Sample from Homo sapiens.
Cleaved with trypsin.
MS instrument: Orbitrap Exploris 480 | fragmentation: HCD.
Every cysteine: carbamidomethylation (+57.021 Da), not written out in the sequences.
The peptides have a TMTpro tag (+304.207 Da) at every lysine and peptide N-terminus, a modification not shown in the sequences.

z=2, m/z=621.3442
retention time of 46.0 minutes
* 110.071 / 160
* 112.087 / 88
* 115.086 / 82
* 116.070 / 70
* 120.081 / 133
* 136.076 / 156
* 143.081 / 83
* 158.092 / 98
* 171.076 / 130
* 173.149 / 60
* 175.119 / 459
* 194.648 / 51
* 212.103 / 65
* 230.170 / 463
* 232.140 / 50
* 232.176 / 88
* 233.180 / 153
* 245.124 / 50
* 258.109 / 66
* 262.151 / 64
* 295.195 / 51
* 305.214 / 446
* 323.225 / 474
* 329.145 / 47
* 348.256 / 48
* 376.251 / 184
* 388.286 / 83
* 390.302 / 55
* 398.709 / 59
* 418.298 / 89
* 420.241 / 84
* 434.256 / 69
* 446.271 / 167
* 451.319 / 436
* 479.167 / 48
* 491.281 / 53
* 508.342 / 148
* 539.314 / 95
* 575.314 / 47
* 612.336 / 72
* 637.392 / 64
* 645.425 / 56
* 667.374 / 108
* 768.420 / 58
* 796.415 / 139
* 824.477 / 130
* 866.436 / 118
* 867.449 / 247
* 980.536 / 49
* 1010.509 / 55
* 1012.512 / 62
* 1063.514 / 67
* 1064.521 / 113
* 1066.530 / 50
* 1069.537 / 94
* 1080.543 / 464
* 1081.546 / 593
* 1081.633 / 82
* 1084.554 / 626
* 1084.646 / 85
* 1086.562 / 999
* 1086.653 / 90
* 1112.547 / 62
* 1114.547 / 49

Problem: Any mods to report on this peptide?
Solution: Yes, the following: deamidation on Q4.

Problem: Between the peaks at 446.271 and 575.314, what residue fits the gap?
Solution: Between the peaks lies a gap of 129.043, matching glutamine (Q) with deamidation, for which the residue mass is 129.043.

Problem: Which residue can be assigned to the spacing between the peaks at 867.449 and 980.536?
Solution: The residue matching the gap of 113.087 is leucine or isoleucine (L/I), residue mass 113.084.

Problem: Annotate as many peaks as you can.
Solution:
ion	m/z
y1 +R	175.12
y2 +S	262.15
y4 +AL	446.27
y5 +Q(deam)	575.31
y7 +YQ	866.44
b1 +A	376.25
b2 +Y	539.31
b3 +Q	667.37
b4 +Q(deam)	796.42
b5 +A	867.45
b6 +L	980.54
y1-NH3	158.09
y2-NH3	245.12
a1	348.26
a4	768.42
prec-H2O^2+	612.34
int(QQ(deam)A)	329.15
immonium R-NH3	112.09
immonium Y	136.08
whole tag	305.21

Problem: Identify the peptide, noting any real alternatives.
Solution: AYQQ(deam)ALSR
Posterior probability: 0.99